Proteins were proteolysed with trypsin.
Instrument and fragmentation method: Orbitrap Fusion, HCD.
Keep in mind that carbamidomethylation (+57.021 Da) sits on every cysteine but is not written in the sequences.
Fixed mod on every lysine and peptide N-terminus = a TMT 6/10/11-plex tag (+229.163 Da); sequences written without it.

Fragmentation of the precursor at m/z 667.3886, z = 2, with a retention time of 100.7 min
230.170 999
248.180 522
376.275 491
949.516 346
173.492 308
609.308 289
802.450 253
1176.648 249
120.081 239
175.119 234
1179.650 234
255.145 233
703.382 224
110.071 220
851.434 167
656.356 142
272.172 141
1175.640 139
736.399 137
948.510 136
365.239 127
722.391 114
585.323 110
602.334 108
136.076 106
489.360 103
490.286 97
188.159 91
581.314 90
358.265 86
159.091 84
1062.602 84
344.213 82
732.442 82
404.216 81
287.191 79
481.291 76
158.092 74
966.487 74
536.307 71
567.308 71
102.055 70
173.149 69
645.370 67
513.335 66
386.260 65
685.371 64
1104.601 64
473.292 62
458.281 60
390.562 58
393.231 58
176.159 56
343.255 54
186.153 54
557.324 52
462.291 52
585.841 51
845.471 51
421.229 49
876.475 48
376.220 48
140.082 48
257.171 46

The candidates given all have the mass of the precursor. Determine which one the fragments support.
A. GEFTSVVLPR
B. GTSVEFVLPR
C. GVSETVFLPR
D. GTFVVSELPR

C fits best. The b and y ion matches total 5 for A, 6 for B, 12 for C and 5 for D.

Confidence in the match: confident, 99%
Matched peaks: 175.119 y1, 272.172 y2, 732.442 y6, 948.510 y8, 287.191 b1, 386.260 b2, 473.292 b3, 602.334 b4, 703.382 b5, 802.450 b6, 949.516 b7, 1062.602 b8, 158.092 y1-NH3, 255.145 y2-NH3, 685.371 b5-H2O, 358.265 a2, 102.055 imm E, 120.081 imm F, 230.170 intact tag